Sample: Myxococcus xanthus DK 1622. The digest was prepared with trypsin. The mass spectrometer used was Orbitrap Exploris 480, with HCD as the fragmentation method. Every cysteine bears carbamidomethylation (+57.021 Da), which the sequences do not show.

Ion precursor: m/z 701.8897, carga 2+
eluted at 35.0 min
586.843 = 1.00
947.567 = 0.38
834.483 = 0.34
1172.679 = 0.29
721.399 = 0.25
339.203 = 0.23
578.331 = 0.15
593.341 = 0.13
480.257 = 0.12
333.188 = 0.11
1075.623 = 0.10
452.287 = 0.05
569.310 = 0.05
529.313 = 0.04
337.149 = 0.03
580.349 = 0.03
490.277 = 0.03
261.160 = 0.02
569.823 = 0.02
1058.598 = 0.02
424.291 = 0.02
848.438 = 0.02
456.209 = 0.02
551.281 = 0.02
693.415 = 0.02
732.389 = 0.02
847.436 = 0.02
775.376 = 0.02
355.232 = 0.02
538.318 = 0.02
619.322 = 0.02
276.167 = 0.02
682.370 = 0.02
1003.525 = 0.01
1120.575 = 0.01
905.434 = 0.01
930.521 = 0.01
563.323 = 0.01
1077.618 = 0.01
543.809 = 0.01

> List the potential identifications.
TEPQLLQLFGTR [0.99]

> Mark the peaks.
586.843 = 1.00 [y10(2+)]
947.567 = 0.38 [y8]
834.483 = 0.34 [y7]
1172.679 = 0.29 [y10]
721.399 = 0.25 [y6]
339.203 = 0.23 [internal-PQL]
578.331 = 0.15 [y10-NH3(2+)]
593.341 = 0.13 [y5]
480.257 = 0.12 [y4]
333.188 = 0.11 [y3]
1075.623 = 0.10 [y9]
452.287 = 0.05 [internal-PQLL]
569.310 = 0.05 [?]
529.313 = 0.04 [y9-H2O(2+)]
337.149 = 0.03 [?]
580.349 = 0.03 [internal-PQLLQ]
490.277 = 0.03 [?]
261.160 = 0.02 [internal-LF]
569.823 = 0.02 [?]
1058.598 = 0.02 [y9-NH3]
424.291 = 0.02 [?]
848.438 = 0.02 [?]
456.209 = 0.02 [b4]
551.281 = 0.02 [b5-H2O]
693.415 = 0.02 [?]
732.389 = 0.02 [?]
847.436 = 0.02 [?]
775.376 = 0.02 [?]
355.232 = 0.02 [internal-QLL]
538.318 = 0.02 [y9(2+)]
619.322 = 0.02 [?]
276.167 = 0.02 [y2]
682.370 = 0.02 [?]
1003.525 = 0.01 [?]
1120.575 = 0.01 [?]
905.434 = 0.01 [?]
930.521 = 0.01 [?]
563.323 = 0.01 [?]
1077.618 = 0.01 [?]
543.809 = 0.01 [?]

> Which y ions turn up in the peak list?
y2, y3, y4, y5, y6, y7, y8, y9 and y10.

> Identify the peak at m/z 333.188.
The peak at m/z 333.188 is assigned to y3, which represents the last 3 residues (GTR), charge 1+.

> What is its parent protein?
L-erythro-3,5-diaminohexanoate dehydrogenase N-terminal domain-containing protein (MXAN_4391, Q1D459), residues 330 to 341.

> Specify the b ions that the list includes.
b4.